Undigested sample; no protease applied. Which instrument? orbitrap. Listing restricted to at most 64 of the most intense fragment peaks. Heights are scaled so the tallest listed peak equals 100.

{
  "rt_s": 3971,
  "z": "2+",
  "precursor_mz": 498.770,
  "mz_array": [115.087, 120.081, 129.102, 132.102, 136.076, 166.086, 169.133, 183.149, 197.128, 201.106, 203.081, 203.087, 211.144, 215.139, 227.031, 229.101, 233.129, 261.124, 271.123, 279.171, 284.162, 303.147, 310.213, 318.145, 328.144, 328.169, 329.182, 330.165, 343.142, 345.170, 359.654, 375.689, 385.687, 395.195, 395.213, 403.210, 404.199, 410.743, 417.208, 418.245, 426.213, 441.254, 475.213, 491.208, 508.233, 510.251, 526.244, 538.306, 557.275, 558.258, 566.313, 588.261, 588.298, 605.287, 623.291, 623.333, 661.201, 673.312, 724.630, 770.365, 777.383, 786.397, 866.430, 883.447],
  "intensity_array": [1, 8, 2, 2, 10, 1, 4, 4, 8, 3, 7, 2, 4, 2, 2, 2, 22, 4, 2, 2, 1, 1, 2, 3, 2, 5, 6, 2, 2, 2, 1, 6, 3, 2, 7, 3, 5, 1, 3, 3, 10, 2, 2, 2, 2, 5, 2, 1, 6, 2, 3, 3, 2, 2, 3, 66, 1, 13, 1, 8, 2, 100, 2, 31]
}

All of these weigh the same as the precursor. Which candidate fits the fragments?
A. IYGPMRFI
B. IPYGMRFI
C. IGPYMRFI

Result: B, IPYGMRFI.

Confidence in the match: 99%
Fragment matches:
ion	m/z
immonium F	120.081
y1	132.102
immonium Y	136.076
a2	183.149
b2	211.144
int. PY-CO	233.129
int. PY	261.124
y2	279.171
int. PYG	318.145
int. GMR	345.170
y3-NH3	418.245
int. YGMR	508.233
y4	566.313
int. PYGMR	605.287
y5	623.333
y6	786.397
y7-NH3	866.430
y7	883.447